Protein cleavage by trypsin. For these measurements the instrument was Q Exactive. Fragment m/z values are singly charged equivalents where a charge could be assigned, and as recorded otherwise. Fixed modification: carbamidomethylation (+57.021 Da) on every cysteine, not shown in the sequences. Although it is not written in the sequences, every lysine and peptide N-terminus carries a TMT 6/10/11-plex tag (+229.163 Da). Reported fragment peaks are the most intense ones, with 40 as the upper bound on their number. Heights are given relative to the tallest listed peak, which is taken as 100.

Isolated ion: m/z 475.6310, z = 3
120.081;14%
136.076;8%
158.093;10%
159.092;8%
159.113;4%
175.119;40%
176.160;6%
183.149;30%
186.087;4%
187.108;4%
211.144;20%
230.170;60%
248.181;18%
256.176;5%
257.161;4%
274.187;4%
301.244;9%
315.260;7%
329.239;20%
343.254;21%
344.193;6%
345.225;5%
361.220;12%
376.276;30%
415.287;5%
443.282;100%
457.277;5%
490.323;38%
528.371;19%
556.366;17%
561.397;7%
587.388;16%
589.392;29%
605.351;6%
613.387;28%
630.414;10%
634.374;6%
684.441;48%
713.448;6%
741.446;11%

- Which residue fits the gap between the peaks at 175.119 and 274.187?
  Gap 99.068: valine (V), residue mass 99.068.

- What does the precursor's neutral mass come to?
  A neutral mass of 1423.871 Da follows from (m/z − 1.00728) × 3.

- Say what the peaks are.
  [(175.12, "y1 +R"), (274.19, "y2 +V"), (361.22, "y3 +S"), (587.39, "y5 +II"), (684.44, "y6 +P"), (329.24, "b1 +V"), (443.28, "b2 +N"), (556.37, "b3 +I"), (613.39, "b4 +G"), (741.45, "b5 +Q"), (158.09, "y1-NH3"), (256.18, "y2-H2O"), (257.16, "y2-NH3"), (344.19, "y3-NH3"), (457.28, "y4-NH3"), (301.24, "a1"), (415.29, "a2"), (528.37, "a3"), (713.45, "a5"), (159.11, "int SV-CO"), (183.15, "int PI-CO"), (186.09, "int GQ"), (187.11, "int SV"), (211.14, "int PI"), (230.17, "cleaved tag")]

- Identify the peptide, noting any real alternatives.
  {"VNIGQPIISVR": 0.99}

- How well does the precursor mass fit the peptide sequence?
  Since the calculated m/z is 475.6311, the error works out to -0.2 ppm.

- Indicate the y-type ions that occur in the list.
  y1, y2, y3, y5 and y6.

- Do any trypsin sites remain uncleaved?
  Count: 0.

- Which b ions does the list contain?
  b1, b2, b3, b4 and b5.